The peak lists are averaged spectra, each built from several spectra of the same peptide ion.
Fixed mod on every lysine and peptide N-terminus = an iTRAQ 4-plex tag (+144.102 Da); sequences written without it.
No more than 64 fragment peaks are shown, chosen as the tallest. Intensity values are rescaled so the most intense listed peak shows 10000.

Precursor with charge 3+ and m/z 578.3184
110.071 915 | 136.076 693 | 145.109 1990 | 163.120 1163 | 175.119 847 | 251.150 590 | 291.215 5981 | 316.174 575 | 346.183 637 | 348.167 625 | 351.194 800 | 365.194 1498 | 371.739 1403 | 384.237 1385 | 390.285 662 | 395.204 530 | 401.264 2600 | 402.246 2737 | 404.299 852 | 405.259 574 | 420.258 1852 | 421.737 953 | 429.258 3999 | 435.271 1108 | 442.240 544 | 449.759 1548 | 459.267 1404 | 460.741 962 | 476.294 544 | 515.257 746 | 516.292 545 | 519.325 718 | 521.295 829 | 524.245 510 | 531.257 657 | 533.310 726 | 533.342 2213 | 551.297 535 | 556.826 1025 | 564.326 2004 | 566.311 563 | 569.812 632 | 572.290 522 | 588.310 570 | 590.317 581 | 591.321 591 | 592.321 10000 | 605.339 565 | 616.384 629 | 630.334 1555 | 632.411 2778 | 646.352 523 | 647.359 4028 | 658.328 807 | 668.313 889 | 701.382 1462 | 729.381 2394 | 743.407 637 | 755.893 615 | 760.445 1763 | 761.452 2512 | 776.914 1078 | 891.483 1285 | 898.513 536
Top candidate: NGIYHLMINNQK
Est. probability: 0.99
Alternatives: nothing close
Formula: C71[13C]6H125N21[15N]2O20S | Monoisotopic mass: 1731.9334 Da | Share of listed intensity explained: 54% | Bonds covered: 8 of 11
Peak assignments: 110.071 H immonium, 136.076 Y immonium, 145.109 tag ion, 251.150 internal HL, 291.215 y1, 316.174 b2, 365.194 b5^2+, 401.264 a3, 402.246 y2-NH3, 421.737 b6^2+, 429.258 b3, 516.292 y3-NH3, 564.326 a4, 592.321 b4, 630.334 y4-NH3, 647.359 y4, 701.382 a5, 729.381 b5, 760.445 y5, 891.483 y6

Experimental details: Species: Plasmodium falciparum. Dissociation method: HCD.